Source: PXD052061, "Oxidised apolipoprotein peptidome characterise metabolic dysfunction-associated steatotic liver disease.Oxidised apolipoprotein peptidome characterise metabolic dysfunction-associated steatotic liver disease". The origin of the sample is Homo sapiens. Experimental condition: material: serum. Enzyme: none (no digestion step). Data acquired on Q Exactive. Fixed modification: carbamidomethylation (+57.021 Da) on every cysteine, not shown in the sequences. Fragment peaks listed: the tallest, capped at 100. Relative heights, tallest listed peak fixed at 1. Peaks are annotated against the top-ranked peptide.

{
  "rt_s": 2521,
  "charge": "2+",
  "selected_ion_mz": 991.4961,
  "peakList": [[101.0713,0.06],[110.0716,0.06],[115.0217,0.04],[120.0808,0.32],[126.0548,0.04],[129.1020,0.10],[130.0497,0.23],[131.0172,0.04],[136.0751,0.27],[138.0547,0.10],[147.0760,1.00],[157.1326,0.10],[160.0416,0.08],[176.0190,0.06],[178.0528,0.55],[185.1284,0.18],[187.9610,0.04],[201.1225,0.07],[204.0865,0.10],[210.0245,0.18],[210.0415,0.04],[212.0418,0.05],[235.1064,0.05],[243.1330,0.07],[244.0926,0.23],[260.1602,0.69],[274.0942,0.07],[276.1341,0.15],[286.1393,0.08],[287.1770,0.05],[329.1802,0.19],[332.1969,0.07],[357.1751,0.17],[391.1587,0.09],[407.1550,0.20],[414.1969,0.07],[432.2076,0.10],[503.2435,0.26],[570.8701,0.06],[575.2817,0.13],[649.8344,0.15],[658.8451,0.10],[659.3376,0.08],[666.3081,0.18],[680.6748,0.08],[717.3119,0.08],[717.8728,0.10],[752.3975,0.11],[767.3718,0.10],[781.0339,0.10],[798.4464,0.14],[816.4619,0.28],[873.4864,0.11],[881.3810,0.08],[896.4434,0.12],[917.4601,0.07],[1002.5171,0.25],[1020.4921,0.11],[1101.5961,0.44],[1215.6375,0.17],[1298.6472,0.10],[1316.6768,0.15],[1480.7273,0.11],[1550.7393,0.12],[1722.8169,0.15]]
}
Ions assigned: 101.07 [imm. Q], 120.08 [imm. F], 130.05 [y1-NH3+], 136.08 [imm. Y], 147.08 [y1+], 157.13 [a2+], 185.13 [b2+], 235.11 [int(YA)], 243.13 [y2-NH3+], 244.09 [int(QD)], 260.16 [y2+], 276.13 [int(FQ)], 286.14 [int(GEV)], 332.20 [b3+], 357.18 [y3-H2O+], 391.16 [int(FQD)], 407.16 [int(YAGD)], 414.20 [y4-H2O+], 432.21 [y4+], 503.24 [y5+], 575.28 [b5+], 649.83 [b12-H2O++], 658.85 [b12++], 666.31 [y6+], 798.45 [b7-H2O+], 816.46 [b7+], 873.49 [b8+], 1002.52 [b9+], 1101.60 [b10+], 1215.64 [b11+], 1316.68 [b12+], 1722.82 [b16+]
Peptide matches:
* ALFQDKLGEVNTYAGDLQ (confidence 99%)
Monoisotopic mass: 1980.9793 Da
Explained intensity: 67%
Bond coverage: 13 of 17
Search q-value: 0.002
Source protein: Apolipoprotein A-IV (APOA4, P06727)
Protein positions: 60-77
Taxon: Homo sapiens
Precursor neutral mass: 1980.978 Da
Residues the ladder does not order: A1-L2, Q4-D5, K6-L7, G15-D16